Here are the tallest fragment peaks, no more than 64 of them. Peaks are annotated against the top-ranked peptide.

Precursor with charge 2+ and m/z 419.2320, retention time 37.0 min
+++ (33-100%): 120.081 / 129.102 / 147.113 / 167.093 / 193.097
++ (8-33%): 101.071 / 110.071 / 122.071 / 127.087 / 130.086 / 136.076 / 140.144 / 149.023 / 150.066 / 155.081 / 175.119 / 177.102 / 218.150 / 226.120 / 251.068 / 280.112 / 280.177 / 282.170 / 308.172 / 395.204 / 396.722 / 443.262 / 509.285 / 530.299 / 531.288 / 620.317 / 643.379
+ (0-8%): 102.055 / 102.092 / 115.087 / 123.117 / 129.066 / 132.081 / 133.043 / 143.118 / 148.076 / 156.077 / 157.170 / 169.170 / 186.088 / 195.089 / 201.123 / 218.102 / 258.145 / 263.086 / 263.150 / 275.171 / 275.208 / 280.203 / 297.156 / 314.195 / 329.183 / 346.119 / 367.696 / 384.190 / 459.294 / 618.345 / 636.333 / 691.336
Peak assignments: {"147.113": "y1 +K", "218.150": "y2 +A", "443.262": "y4 +PQ", "530.299": "y5 +S", "643.379": "y6 +I", "195.089": "b1 +[+57.0215]-H", "308.172": "b2 +I", "395.204": "b3 +S", "620.317": "b5 +PQ", "129.102": "y1-H2O", "130.086": "y1-NH3", "201.123": "y2-NH3", "329.183": "y3-NH3", "167.093": "a1", "280.177": "a2", "226.120": "internal PQ", "297.156": "internal PQA", "384.190": "internal SPQA", "101.071": "Q immonium", "110.071": "H immonium"}
Candidate: [+57.0215]-HISPQAK
How sure: toss-up, 60%
Lower-ranked matches: H[+57.0215]ISPQAK (long shot, 30%)
Same sequence; the site is what is uncertain.
Protein's organism: Homo sapiens

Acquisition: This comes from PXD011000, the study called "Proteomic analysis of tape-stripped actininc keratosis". Taxon: Homo sapiens. Experimental condition: material: skin stratum corneum (tape strip); clinical group: actinic keratosis lesion. Protease for the digest: trypsin. Which instrument and fragmentation? Q Exactive and HCD.